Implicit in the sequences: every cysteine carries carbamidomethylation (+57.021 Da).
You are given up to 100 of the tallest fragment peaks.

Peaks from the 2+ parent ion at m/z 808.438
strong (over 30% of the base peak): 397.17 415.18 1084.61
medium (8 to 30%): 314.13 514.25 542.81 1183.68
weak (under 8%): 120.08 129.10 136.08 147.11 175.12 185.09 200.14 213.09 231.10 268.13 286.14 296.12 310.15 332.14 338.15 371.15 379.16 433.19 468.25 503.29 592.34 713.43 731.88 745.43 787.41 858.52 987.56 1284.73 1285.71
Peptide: [Acetyl]-STTTVPELK[GG]QISR
Confidence in the match: near certain, 99%
Modified residues: acetylation on the N-terminus and a diglycine remnant of ubiquitin on K9 | Chemical formula: C68H118N20O25 | Share of listed intensity explained: 73% | Cleavages seen: 9 of 12 | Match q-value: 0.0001 | Protein match: Tudor-interacting repair regulator protein (Nudt16l1, Q8VHN8) | Species: Mus musculus | Residues whose order the peaks leave open: S1-T2, Q10-S12
Annotated peaks:
ion	m/z
y1	175.12
b2-H2O	213.09
b2	231.10
b3-H2O	314.13
b3	332.14
b4-H2O	415.18
b4	433.19
y4	503.29
b5-H2O	514.25
y8²⁺	542.81
y9²⁺	592.34
y5	745.43
y6	858.52
y7	987.56
y8	1084.61
y9	1183.68
y10	1284.73

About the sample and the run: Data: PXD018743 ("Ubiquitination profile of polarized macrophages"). This one is from Mus musculus. Digestion: trypsin. MS2 spectra: HCD, acquired on Q Exactive.